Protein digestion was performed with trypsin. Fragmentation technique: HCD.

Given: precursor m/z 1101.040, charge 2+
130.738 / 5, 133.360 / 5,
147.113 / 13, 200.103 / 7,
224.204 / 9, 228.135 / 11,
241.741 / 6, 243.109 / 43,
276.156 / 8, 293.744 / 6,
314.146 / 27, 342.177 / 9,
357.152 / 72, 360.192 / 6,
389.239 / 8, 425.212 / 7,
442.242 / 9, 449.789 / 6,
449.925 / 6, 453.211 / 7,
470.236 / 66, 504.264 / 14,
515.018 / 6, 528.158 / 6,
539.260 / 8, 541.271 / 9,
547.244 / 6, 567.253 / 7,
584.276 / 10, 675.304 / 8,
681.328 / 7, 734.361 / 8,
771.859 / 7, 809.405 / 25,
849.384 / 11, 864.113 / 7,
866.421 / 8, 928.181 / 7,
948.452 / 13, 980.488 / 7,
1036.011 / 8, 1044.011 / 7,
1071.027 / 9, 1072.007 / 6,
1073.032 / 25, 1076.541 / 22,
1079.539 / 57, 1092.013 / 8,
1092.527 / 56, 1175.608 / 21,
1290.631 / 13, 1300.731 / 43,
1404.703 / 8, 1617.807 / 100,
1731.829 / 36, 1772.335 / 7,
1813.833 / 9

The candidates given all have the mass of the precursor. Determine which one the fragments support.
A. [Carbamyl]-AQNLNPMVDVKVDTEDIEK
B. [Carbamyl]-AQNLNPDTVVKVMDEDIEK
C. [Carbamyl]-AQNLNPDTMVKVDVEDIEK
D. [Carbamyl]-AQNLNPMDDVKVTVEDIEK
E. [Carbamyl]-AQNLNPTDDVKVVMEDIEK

It's A: [Carbamyl]-AQNLNPMVDVKVDTEDIEK. Matched b and y ions: 20 for A, 14 for B, 14 for C, 14 for D and 14 for E.

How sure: 99%
Peaks accounted for:
y(1): 147.113
int(NL): 228.135
b(2): 243.109
y(2): 276.156
int(NLN): 342.177
b(3): 357.152
y(3): 389.239
a(4): 442.242
b(4)-NH3: 453.211
b(4): 470.236
y(4): 504.264
b(5)-NH3: 567.253
b(5): 584.276
b(6): 681.328
y(6): 734.361
y(14)^2+: 809.405
y(7): 849.384
y(15)^2+: 866.421
y(8): 948.452
y(18)^2+: 1044.011
y(9): 1076.541
prec-NH3^2+: 1092.527
y(10): 1175.608
y(11): 1290.631
y(14): 1617.807
y(15): 1731.829